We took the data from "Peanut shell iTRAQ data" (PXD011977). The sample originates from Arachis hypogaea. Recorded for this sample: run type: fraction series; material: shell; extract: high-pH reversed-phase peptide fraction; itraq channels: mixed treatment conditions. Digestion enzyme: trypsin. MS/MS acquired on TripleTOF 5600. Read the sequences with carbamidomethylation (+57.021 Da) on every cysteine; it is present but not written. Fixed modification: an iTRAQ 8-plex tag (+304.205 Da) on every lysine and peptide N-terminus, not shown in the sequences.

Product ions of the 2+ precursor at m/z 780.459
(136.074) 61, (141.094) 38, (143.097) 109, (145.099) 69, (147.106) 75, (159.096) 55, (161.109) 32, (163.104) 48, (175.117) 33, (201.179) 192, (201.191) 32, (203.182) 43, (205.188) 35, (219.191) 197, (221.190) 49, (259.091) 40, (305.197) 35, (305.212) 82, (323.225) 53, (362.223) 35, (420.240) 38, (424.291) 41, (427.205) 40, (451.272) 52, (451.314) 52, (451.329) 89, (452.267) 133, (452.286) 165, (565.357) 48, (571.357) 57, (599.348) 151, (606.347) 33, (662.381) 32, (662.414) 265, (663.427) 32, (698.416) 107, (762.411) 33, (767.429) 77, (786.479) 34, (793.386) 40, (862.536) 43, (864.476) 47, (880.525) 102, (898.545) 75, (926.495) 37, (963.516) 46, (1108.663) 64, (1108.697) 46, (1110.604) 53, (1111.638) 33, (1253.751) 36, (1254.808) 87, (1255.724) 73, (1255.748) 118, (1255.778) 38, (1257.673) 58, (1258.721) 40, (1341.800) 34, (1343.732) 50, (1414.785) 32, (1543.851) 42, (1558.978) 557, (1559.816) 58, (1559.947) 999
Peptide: FFVSLPNK
Estimated probability: 99%
Other candidates: none
Calculated monoisotopic mass: 1558.9333 Da
Explained intensity: 42%
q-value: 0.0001
Order not fixed by the main ion series: S4-L5
Explained peaks:
| m/z | ion |
|---|---|
| 1559.947 | prec |
| 662.414 | y3 |
| 452.286 | b1 |
| 599.348 | b2 |
| 698.416 | b3 |
| 880.525 | b5-18 |
| 305.212 | whole tag |
| 767.429 | b4-18 |
| 898.545 | b5 |
| 1108.663 | y7 |
| 571.357 | a2 |
| 451.314 | y1 |
| 565.357 | y2 |
| 862.536 | y5 |
| 424.291 | a1 |